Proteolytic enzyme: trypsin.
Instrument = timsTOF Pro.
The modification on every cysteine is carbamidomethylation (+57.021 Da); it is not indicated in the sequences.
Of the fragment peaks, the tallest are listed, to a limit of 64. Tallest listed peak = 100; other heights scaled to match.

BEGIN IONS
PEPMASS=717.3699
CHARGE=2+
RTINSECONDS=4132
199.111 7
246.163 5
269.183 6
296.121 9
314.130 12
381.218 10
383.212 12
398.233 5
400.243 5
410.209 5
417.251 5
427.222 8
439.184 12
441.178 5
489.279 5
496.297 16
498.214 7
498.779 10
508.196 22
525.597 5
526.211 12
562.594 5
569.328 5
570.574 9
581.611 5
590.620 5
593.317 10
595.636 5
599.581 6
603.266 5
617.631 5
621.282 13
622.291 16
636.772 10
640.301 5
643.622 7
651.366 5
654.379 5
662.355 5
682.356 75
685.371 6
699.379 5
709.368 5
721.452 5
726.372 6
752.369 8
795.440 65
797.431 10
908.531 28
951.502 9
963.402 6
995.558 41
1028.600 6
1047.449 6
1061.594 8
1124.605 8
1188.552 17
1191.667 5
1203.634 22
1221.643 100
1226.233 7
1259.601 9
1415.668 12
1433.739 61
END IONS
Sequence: (pyro)-QTPESLIADIHAR
Confidence in the match: secure
Modified residues: cyclisation to pyroglutamate on the N-terminus | Elemental formula: C62H100N18O21 | Monoisotopic mass: 1432.7310 Da | Cleavages seen: 9 of 12 | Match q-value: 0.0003
Assigned peaks:
ion	m/z
y11	1221.64
y6	682.36
y7	795.44
parent	1433.74
y9	995.56
y8	908.53
b5-H2O	508.20
y11-H2O	1203.63
y4	496.30
b6-H2O	621.28
y3	383.21
internal PES	314.13
b4	439.18
b5	526.21
y5-H2O	593.32
internal PES-H2O	296.12
b12	1259.60
b7	752.37
y10	1124.61
a5	498.21
y7++	398.23
y9-H2O++	489.28